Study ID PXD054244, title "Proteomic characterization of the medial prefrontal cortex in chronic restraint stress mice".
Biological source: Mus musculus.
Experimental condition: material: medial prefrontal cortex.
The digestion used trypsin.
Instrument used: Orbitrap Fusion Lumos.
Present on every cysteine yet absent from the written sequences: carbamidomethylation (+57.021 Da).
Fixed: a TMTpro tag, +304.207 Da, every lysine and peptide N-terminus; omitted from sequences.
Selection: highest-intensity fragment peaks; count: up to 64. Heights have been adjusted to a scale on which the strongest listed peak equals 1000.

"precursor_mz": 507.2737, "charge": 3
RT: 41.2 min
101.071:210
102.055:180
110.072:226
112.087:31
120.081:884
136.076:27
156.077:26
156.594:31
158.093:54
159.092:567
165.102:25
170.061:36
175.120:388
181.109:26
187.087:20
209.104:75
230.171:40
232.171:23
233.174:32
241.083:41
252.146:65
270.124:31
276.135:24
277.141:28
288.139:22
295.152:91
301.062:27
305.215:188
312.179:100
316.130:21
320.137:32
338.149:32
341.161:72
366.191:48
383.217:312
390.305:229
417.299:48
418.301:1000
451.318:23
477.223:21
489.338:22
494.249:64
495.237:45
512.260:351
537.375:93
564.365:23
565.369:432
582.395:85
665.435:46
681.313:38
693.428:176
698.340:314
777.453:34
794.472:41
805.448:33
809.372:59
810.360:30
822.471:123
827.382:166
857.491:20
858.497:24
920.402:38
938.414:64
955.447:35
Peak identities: 175.120 (y1), 312.179 (y2), 156.594 (y2(2+)), 383.217 (y3), 512.260 (y4), 698.340 (y5), 827.382 (y6), 955.447 (y7), 418.301 (b1), 565.369 (b2), 693.428 (b3), 822.471 (b4), 158.093 (y1-NH3), 295.152 (y2-NH3), 366.191 (y3-NH3), 494.249 (y4-H2O), 495.237 (y4-NH3), 681.313 (y5-NH3), 341.161 (y5-NH3(2+)), 809.372 (y6-H2O), 810.360 (y6-NH3), 938.414 (y7-NH3), 805.448 (b4-NH3), 390.305 (a1), 537.375 (a2), 665.435 (a3), 794.472 (a4), 181.109 (internal AH-CO), 209.104 (internal AH), 276.135 (internal FQ), 316.130 (internal EW), 320.137 (internal EAH-H2O), 338.149 (internal EAH), 101.071 (imm Q), 102.055 (imm E), 110.072 (imm H), 112.087 (imm R-NH3), 120.081 (imm F), 159.092 (imm W), 305.215 (cleaved tag)
ID: LFQEWEAHR - very high
Mods: only the fixed ones; Molecular formula: C64[13C]7H103N17[15N]2O18; Calculated mass: 1518.7904 Da; Error: +5.8 ppm; Intensity explained: 90%; Backbone bonds with an ion: 8 of 8; Source protein: Ribosome quality control complex subunit TCF25 (Tcf25, Q8R3L2); Residues: 402-410; Order taken from the database: none